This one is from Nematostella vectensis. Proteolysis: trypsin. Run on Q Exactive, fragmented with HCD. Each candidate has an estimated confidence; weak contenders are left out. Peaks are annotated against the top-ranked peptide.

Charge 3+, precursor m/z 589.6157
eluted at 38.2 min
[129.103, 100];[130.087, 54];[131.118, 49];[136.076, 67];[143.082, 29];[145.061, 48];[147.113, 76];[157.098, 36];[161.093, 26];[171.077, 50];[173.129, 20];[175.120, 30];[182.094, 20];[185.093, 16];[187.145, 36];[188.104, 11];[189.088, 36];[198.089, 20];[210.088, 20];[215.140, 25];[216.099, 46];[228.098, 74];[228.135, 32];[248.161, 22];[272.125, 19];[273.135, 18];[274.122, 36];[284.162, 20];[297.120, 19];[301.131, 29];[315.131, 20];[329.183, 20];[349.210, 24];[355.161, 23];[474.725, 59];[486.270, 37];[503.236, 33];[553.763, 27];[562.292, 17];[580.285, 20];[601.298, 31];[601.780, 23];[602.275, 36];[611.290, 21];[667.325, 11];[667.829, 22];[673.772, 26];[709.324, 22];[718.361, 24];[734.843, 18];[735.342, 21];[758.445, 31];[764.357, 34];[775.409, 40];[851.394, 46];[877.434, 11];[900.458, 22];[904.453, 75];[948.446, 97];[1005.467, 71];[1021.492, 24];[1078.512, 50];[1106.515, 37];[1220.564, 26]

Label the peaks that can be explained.
147.11 y1 +K
248.16 y2 +T
349.21 y3 +T
486.27 y4 +H
601.30 y5 +D
764.36 y6 +Y
851.39 y7 +S
948.45 y8 +P
474.73 y8++
1005.47 y9 +G
503.24 y9++
1106.52 y10 +T
553.76 y10++
1220.56 y11 +N
667.33 y12++ +L
145.06 b2 +GS
129.10 y1-H2O
130.09 y1-NH3
601.78 y11-H2O++
602.28 y11-NH3++
228.10 b3-H2O
315.13 b4-H2O
157.10 int. PS-CO
161.09 int. ST-CO
171.08 int. ST-H2O
185.09 int. PS
187.15 int. TL-CO
188.10 int. NT-CO
189.09 int. ST
198.09 int. NT-H2O
215.14 int. TL
216.10 int. NT
228.14 int. LN
329.18 int. TLN
136.08 imm(Y)

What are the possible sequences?
- GSTSTLNTGPSYDHTTK [0.99]

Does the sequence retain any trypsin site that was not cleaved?
Missed sites: 0.